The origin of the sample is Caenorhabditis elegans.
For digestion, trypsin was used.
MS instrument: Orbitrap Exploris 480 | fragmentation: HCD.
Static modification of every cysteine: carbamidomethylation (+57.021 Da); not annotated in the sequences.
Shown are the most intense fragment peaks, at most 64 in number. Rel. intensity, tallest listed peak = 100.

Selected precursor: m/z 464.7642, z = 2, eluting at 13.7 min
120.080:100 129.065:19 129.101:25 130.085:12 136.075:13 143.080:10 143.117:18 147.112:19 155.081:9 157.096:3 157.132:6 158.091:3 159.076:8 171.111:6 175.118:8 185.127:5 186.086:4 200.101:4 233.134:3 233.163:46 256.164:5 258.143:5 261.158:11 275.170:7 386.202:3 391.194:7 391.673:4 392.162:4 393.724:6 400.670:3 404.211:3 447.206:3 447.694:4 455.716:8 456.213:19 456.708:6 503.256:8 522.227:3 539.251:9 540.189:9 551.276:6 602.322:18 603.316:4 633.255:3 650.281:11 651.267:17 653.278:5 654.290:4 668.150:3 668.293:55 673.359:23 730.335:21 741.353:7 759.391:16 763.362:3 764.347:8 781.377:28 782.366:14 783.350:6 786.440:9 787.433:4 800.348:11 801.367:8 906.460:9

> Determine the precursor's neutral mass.
927.514 Da, which is the difference m/z − 1.00728 multiplied by 2.

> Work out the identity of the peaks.
147.112 y1 +K
275.170 y3 +GA
503.256 y5 +NN
602.322 y6 +V
673.359 y7 +A
786.440 y8 +L
393.724 y8(2+)
143.080 b2 +AA
256.164 b3 +L
129.101 y1-H2O
130.085 y1-NH3
258.143 y3-NH3

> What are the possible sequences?
AALAVNNGAK
Confidence: 99%
Not ruled out: none found